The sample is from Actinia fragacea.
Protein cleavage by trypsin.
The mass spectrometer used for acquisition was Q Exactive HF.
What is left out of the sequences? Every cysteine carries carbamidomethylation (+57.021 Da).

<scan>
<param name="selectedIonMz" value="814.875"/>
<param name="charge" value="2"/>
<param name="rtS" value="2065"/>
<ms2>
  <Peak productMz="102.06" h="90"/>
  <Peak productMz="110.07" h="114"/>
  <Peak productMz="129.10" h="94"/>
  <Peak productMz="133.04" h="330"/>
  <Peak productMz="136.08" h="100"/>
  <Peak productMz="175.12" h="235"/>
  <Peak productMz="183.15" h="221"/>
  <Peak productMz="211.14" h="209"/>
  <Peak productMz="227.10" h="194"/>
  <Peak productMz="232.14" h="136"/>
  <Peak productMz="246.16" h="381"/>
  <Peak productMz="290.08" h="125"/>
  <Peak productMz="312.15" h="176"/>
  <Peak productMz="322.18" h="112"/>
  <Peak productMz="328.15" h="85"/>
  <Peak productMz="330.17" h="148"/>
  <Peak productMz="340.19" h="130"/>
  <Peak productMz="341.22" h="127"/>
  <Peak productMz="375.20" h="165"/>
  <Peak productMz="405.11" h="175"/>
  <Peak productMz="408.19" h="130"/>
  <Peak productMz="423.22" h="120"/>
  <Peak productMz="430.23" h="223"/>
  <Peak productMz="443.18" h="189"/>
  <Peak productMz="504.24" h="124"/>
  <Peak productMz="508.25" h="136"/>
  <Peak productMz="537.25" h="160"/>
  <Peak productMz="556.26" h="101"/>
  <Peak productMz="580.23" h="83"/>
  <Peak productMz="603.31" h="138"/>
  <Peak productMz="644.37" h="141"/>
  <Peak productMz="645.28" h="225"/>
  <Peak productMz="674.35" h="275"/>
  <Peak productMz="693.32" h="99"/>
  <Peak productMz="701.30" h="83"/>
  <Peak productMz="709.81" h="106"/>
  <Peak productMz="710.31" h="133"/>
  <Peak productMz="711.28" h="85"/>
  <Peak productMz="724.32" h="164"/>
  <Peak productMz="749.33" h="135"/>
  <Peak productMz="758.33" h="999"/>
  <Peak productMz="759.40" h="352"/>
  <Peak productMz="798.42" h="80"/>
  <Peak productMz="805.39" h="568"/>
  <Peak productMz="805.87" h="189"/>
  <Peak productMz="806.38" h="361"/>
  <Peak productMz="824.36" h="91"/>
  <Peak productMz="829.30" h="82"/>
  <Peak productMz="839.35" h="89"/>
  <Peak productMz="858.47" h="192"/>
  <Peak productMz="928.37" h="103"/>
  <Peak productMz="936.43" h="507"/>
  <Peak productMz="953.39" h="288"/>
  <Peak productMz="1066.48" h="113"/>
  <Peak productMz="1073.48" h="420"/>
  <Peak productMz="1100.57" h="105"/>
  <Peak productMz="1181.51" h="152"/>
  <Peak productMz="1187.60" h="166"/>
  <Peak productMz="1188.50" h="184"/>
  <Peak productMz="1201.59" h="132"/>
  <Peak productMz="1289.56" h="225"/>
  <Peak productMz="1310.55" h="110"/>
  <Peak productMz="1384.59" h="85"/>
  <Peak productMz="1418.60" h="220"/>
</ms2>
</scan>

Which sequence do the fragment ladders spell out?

Precursor m/z = 814.875, charge = 2+, neutral mass = 1627.735 Da.

y ladder from the C-terminus, baseline water + proton = 19.018:
y1 175.12: +156.10 = R
y2 246.16: +71.04 = A
y3 375.20: +129.04 = E
y4 504.24: +129.04 = E
y5 603.31: +99.07 = V
y6 674.35: +71.04 = A
y7 805.39: +131.04 = M
y8 936.43: +131.04 = M
y9 1073.48: +137.05 = H
y10 1188.50: +115.02 = D
y11 1289.56: +101.06 = T
y12 1418.60: +129.04 = E
Remainder from the last y ion to MH+: 210.14 = a gap consistent with L/I + P

b series, reading in from the N-terminus, initial value a proton (1.007):
b2 211.14: +210.13 = a gap consistent with L/I + P
b3 340.19: +129.05 = E
b5 556.26: +216.07 = a gap consistent with D + T, or E + S
b6 693.32: +137.06 = H
b7 824.36: +131.04 = M

Sequence with mass gaps: [gap 210.13]ETDHMMAVEEAR.

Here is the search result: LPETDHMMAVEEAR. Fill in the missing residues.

210.13 Da is LP, whose residues add up to 210.137.
Its calculated mass is 1627.733 Da, and the precursor gives 1627.735.

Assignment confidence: 99%
Ion assignments:
ion	m/z
y13^2	758.33
y7	805.39
y8	936.43
y9	1073.48
y2	246.16
y6	674.35
y1	175.12
y11	1289.56
y11^2	645.28
a2	183.15
y12	1418.60
b2	211.14
int(PE)	227.10
int(PETD)	443.18
precursor-H2O^2	805.87
y10	1188.50
y3	375.20
y9^2	537.25
y5	603.31
y13-H2O^2	749.33
y12^2 13C	710.31
b3	340.19
y4	504.24
b4-H2O	423.22
Imm-H	110.07
b3-H2O	322.18
y12^2	709.81
b5	556.26
b6	693.32
b7	824.36
Imm-E	102.06
int(PETDHM)	711.28
int(PET)	328.15
int(PETDH)	580.23